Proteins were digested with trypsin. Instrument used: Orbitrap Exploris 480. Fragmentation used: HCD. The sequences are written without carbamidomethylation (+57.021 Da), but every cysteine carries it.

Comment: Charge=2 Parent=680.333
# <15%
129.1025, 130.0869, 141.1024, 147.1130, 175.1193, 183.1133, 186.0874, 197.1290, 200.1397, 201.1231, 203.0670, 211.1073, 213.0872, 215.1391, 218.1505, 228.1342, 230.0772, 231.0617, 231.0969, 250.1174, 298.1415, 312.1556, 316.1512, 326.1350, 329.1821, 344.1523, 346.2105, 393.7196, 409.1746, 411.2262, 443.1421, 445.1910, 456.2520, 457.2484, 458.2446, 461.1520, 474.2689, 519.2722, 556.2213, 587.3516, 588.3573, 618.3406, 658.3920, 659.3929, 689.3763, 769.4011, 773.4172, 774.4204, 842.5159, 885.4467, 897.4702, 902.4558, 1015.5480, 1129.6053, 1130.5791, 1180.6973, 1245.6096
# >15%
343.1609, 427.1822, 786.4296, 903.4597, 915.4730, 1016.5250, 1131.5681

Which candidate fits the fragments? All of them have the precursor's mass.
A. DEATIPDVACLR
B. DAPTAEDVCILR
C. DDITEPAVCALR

Option C, DDITEPAVCALR.

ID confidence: 99%
Identified fragments: y1 175.1193; internal-IT-H2O 197.1290; a2 203.0670; internal-TE-H2O 213.0872; internal-IT 215.1391; b2 231.0617; internal-TE 231.0969; internal-EPA 298.1415; a3 316.1512; b3-H2O 326.1350; y7++ 393.7196; b4-H2O 427.1822; b4 445.1910; y8++ 458.2446; y4 519.2722; b5-H2O 556.2213; y5 618.3406; y6 689.3763; y7-NH3 769.4011; y7 786.4296; y8-H2O 897.4702; y8 915.4730; y9 1016.5250; y10 1129.6053
Likely interfering peptide: LNDLEDALQQAK (2+), giving y1 147.1130; y2 218.1505; b2 228.1342; b3 343.1609; y3 346.2105; y4 474.2689; y5 587.3516; y6 658.3920; y7 773.4172; y8 902.4558; y9 1015.5480